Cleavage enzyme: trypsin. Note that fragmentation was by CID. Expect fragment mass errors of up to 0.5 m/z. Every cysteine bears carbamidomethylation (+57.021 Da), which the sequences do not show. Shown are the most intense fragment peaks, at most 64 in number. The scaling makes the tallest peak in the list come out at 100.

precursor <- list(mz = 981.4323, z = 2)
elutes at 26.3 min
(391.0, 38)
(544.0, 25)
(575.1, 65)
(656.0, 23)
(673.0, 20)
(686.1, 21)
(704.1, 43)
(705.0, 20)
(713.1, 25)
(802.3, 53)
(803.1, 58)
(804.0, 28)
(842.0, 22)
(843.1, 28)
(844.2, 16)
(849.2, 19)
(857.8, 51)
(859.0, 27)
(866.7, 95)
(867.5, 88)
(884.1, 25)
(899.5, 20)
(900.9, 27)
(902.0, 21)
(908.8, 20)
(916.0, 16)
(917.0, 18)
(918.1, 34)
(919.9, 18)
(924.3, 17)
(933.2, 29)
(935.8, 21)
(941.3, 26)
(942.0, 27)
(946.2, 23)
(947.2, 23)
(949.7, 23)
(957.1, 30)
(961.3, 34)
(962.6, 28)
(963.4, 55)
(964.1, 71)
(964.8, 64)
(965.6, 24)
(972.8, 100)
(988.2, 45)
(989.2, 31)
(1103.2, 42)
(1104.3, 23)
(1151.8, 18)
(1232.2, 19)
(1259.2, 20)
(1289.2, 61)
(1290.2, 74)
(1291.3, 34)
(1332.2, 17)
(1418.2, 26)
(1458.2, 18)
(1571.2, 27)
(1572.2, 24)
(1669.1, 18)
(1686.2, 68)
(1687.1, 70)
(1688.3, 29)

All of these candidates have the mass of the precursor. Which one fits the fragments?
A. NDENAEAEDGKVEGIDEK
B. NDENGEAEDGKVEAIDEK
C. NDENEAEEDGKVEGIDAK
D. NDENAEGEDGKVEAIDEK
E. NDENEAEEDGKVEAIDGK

Pick D, NDENAEGEDGKVEAIDEK. Tally of matched b and y ions: 14 for A, 16 for B, 8 for C, 20 for D and 8 for E.

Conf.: almost certain
Matched peaks:
391.0: y3
544.0: b5
575.1: y5
656.0: b6-NH3
673.0: b6
686.1: y6-H2O
704.1: y6
705.0: y6 13C
713.1: b7-NH3
802.3: y15²⁺
803.1: y7
804.0: y7 13C
842.0: b8-NH3
866.7: y16²⁺
924.3: y17²⁺
957.1: b9-NH3
988.2: y9
989.2: y9 13C
1103.2: y10
1104.3: y10 13C
1232.2: y11
1289.2: y12
1418.2: y13
1458.2: b14
1571.2: b15
1572.2: b15 13C